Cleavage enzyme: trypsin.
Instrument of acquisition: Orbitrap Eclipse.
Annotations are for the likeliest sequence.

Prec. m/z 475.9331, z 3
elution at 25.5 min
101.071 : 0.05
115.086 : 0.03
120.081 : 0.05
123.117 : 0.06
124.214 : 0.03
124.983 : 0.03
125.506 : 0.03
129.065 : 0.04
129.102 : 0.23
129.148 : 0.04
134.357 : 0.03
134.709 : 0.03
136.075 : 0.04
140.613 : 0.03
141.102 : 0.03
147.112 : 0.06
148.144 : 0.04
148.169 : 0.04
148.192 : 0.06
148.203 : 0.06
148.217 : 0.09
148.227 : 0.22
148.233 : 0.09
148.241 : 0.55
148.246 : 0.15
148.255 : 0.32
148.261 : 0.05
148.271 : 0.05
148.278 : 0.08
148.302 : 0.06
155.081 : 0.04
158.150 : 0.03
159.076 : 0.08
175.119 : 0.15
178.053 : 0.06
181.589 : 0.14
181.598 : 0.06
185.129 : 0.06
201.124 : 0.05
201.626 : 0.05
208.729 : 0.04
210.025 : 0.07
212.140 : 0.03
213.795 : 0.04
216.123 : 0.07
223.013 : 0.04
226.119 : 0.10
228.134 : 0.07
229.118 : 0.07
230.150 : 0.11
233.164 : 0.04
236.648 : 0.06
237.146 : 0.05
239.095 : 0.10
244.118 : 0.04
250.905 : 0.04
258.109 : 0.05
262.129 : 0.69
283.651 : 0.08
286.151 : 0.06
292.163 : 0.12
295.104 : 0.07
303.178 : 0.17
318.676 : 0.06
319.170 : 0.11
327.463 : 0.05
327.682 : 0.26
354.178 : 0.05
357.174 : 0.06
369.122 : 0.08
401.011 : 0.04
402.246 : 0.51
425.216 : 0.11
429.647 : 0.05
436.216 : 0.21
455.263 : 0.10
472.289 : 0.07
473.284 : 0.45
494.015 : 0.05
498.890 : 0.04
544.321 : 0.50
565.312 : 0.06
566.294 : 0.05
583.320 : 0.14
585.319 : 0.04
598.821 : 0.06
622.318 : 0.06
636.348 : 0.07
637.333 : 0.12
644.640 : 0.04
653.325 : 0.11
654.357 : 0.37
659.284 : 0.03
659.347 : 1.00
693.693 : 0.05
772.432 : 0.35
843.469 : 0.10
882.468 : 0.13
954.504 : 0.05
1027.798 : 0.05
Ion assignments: y1 at 175.119; y2 at 303.178; y3 at 402.246; y3++ at 201.626; y4 at 473.284; y4++ at 237.146; y5 at 544.321; y6 at 659.347; y7 at 772.432; y8 at 843.469; y11++ at 598.821; b2 at 230.150; b4 at 455.263; b4++ at 228.134; b5 at 583.320; b5++ at 292.163; b6 at 654.357; b6++ at 327.682; b8 at 882.468; y2-NH3 at 286.151; y9-NH3 at 954.504; b2-H2O at 212.140; b5-H2O at 565.312; b5-NH3 at 566.294; b5-NH3++ at 283.651; b6-H2O at 636.348; b6-NH3 at 637.333; b6-H2O++ at 318.676; b6-NH3++ at 319.170; int. AL at 185.129; int. LD-CO at 201.124; int. PQ at 226.119; int. LD at 229.118; int. DAA at 258.109; int. PQQ at 354.178; int. DAAV at 357.174; int. PQQA at 425.216; int. PQQALD at 653.325; imm. Q at 101.071
Likeliest peptide: KTPQQALDAAVQR
Confidence: 99%
Modified residues: none
Elemental formula: C60H104N20O20
Calculated monoisotopic mass: 1424.7736 Da
Error: +2.7 ppm
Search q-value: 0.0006
Residues whose order the peaks leave open: K1-T2, P3-Q4